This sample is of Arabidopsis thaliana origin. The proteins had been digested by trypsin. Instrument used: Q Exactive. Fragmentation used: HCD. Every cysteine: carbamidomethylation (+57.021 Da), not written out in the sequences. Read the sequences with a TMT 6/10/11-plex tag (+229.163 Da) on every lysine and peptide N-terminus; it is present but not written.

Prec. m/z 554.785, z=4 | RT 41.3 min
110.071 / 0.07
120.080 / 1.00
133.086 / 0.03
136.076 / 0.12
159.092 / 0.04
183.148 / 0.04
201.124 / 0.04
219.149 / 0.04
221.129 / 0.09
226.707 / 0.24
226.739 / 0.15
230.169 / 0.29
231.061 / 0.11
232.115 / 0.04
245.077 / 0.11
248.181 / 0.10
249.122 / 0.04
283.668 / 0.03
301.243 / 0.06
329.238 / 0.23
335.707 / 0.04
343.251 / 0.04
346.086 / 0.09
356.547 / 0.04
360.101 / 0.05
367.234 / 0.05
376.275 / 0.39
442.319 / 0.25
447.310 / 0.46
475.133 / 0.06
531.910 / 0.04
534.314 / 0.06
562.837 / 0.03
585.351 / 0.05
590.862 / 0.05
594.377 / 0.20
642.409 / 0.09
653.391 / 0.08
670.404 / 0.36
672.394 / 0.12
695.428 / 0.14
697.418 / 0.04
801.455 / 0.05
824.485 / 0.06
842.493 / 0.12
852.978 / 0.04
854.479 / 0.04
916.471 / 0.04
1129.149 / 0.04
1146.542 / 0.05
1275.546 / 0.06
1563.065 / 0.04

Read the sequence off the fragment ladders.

For precursor m/z 554.785 and charge 4+: neutral mass 2215.111 Da.

y series from the C-terminal end, starting value H2O + H+ (19.018):
y1 376.275: +357.257 = K(+229.16)
y2 447.310: +71.035 = A
y3 594.377: +147.067 = F
y4 695.428: +101.051 = T
y5 842.493: +147.065 = F
From the final y ion to the whole peptide (MH+): 1373.63 = unidentified residues

The b-ion series, read from the N-terminus, with a start of 1.007 (one proton):
b1 329.238: +328.231 = V with the terminal +229.16
b2 442.319: +113.081 = L/I
b4 670.404: +228.085 = a gap consistent with M + P, or N + N
b5 801.455: +131.051 = M
b6 916.471: +115.016 = D
b8 1146.542: +230.071 = a gap consistent with D + D, or E + T

Across the two ladders, b 1146.542 to the complement of y 842.493: 228.09 = a gap consistent with M + P, or N + N

Reading, N- to C-terminus: VL[228.085 Da]MD[230.071 Da][228.09 Da]FTFAK (unresolved stretches are given as masses). Each L may be isoleucine.

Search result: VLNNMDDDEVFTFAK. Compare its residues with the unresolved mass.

228.085 Da is NN, whose residues add up to 228.086.
230.071 Da is DD, whose residues add up to 230.054.
228.09 Da is EV, whose residues add up to 228.111.
Its calculated mass is 2215.124 Da, and the precursor gives 2215.111.

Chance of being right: 99%
Explained peaks: y1 = 376.275; y2 = 447.310; y3 = 594.377; y4 = 695.428; y5 = 842.493; b1 = 329.238; b2 = 442.319; b4 = 670.404; b5 = 801.455; b6 = 916.471; b8 = 1146.542; b9 = 1275.546; y5-H2O = 824.485; a1 = 301.243; a4 = 642.409; internal FT-CO = 221.129; internal DD = 231.061; internal DE = 245.077; internal FT = 249.122; internal DDD = 346.086; internal DDE = 360.101; internal DDDE = 475.133; imm(F) = 120.080; cleaved tag = 230.169